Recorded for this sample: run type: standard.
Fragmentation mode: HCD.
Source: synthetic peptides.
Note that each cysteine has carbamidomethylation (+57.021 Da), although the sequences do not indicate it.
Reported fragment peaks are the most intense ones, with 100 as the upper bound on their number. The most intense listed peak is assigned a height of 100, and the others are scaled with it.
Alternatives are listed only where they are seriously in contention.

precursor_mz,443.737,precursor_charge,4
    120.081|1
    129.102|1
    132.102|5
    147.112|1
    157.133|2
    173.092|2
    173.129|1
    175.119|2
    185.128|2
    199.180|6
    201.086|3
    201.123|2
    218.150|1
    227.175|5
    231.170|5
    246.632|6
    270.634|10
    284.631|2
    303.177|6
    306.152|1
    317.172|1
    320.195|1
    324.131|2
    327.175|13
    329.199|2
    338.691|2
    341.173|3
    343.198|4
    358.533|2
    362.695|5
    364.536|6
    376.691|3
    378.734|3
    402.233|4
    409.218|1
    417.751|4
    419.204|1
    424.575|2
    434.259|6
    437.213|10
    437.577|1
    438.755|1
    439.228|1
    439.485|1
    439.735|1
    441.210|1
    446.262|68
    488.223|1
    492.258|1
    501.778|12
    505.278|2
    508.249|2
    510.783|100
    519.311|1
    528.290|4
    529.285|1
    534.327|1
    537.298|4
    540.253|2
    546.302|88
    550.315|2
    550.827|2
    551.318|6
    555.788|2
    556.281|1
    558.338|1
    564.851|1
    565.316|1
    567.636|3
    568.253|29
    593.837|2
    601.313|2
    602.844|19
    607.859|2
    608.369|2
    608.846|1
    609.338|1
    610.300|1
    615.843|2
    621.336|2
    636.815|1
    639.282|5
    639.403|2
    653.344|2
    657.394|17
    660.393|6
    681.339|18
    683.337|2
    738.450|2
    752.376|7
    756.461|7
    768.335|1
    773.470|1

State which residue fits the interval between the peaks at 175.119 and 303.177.
Difference 128.058, in line with glutamine (Q) (residue mass 128.059).

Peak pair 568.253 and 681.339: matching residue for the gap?
The distance between the peaks is 113.086, which fits the residue mass of leucine or isoleucine (L/I), 113.084.

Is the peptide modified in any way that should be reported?
No, nothing to report.

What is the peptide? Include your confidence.
ADHLMLAEGYRLVQR, probability 0.99

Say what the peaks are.
int LA-CO = 157.133, int AE-CO = 173.092, y1 = 175.119, int LA = 185.128, int AE = 201.086, b5²⁺ = 284.631, y2 = 303.177, b3 = 324.131, b6²⁺ = 341.173, y9³⁺ = 364.536, b7²⁺ = 376.691, y10³⁺ = 402.233, a4 = 409.218, y6²⁺ = 417.751, b4-H2O = 419.204, b4 = 437.213, precursor-NH3⁴⁺ = 439.485, precursor-NH3⁴⁺ isotope = 439.735, b8²⁺ = 441.210, y7²⁺ = 446.262, y8-H2O²⁺ = 501.778, y8²⁺ = 510.783, y9-H2O²⁺ = 537.298, y9²⁺ = 546.302, y14³⁺ = 567.636, b5 = 568.253, y10-H2O²⁺ = 593.837, y10²⁺ = 602.844, a6 = 653.344, b6 = 681.339, b7 = 752.376

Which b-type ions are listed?
b3, b4, b5, b6, b7 and b8.

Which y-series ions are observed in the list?
y1, y2, y6, y7, y8, y9, y10 and y14.

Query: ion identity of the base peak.
m/z 510.783, ion y8²⁺, the last 8 residues (EGYRLVQR), charge 2+.